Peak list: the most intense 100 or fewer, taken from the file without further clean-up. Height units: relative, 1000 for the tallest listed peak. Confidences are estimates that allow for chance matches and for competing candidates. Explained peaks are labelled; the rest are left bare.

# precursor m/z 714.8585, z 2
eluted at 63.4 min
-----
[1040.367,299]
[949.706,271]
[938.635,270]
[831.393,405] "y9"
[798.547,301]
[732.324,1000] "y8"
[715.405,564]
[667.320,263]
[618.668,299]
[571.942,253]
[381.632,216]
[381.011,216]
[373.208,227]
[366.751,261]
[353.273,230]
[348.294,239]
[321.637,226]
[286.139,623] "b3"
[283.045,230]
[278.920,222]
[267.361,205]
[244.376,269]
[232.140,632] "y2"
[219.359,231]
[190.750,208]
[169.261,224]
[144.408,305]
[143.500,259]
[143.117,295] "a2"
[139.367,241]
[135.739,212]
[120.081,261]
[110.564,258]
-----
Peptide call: GIDLAQVSGSGPDGR
Confidence: fairly confident
PTMs: none
Monoisotopic mass: 1427.7005 Da
Mass error: +1.4 ppm
Cleavages seen: 4 of 14
Protein match: Acetyltransferase component of pyruvate dehydrogenase complex (DLAT, A0A671VAA6)
Residues the ladder does not order: G1-D3, L4-Q6, S8-D13, G14-R15

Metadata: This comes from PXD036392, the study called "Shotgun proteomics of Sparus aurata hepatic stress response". The sample was obtained from Sparus aurata. Recorded for this sample: material: liver; trial: net handling; time: 45 days. The protein sample was treated with trypsin for digestion. The spectra were recorded on Q Exactive.